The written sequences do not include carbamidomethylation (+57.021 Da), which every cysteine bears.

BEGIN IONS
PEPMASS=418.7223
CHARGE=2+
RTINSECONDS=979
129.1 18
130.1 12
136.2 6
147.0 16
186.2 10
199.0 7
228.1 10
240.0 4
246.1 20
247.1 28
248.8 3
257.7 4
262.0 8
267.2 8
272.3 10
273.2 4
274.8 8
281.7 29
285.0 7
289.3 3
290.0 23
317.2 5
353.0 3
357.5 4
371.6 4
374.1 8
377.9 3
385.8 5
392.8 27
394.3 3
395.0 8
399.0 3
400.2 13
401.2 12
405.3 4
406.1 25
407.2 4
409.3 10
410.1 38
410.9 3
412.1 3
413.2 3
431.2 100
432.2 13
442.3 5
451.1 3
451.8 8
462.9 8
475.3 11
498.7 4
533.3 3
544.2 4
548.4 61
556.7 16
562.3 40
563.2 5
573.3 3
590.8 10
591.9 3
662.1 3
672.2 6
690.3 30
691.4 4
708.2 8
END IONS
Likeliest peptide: (pyro)-QYMGKVK [very high, 99%]
Precursor error: +4.6 ppm; Intensity explained: 47%; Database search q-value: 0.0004; Source protein: Formate acetyltransferase (C8U37_10827, A0A2T5IKY9); Position in protein: 571-577; Taxon: Trichococcus patagoniensis; Neutral mass: 835.430 Da; Stretches of unproven order: Q1-Y2, G4-K5
Marked peaks:
ion	m/z
y1	147.0
y2-H2O	228.1
y2	246.1
a2	247.1
y5++	281.7
b3	406.1
b3 isotope	407.2
prec-H2O++	410.1
y4	431.2
y4 isotope	432.2
y5	562.3
b6-H2O	672.2
b6	690.3
b6 isotope	691.4

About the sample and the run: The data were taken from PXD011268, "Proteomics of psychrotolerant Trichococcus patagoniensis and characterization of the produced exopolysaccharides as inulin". This one is from Trichococcus patagoniensis. Experimental condition: strain: DSM 18806T; material: cells; treatment: growth at 0 °C; extract: French press lysate, in-gel tryptic digest; fraction: gel slice b. Digest: trypsin. These are CID spectra acquired on LTQ Orbitrap. Low-resolution MS/MS; allow 0.5 m/z on fragment masses.